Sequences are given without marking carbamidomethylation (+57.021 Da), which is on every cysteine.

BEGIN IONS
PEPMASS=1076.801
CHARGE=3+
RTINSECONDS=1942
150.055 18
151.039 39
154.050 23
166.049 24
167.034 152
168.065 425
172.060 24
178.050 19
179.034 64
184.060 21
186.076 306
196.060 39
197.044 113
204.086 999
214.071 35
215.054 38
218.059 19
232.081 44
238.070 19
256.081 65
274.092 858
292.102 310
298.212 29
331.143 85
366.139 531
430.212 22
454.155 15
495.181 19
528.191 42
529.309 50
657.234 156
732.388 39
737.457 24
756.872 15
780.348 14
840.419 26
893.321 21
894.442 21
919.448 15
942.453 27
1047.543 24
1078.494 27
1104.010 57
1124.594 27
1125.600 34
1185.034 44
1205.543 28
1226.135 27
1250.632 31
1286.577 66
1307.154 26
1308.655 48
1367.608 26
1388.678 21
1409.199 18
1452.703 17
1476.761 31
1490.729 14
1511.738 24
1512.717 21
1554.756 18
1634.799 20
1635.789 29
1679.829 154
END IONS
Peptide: CGLVPVLAENYN[+1751.6242]K
Confidence in the match: 0.90
Mods: an N-glycan of composition HexNAc4Hex4NeuAc1 on N12
Formula: C132H214N22O68S
Calculated mass: 3227.3685 Da
Precursor neutral mass: 3227.381 Da
Residues the ladder does not order: C1-G2, P5-K13
Annotation:
HexNAc-2H2O 168.065
HexNAc-H2O 186.076
HexNAc 204.086
b2 218.059
NeuAc-H2O 274.092
NeuAc 292.102
b3 331.143
HexHexNAc 366.139
b4 430.212
Hex2HexNAc 528.191
HexHexNAcNeuAc 657.234
Y1(2+) 840.419
y9 1047.543
Y4(2+) 1104.010
Y5(2+) 1185.034
Y0 1476.761
Y1 1679.829

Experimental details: Recorded for this sample: material: plasma. Digestion was done with trypsin. How were the ions fragmented? By HCD.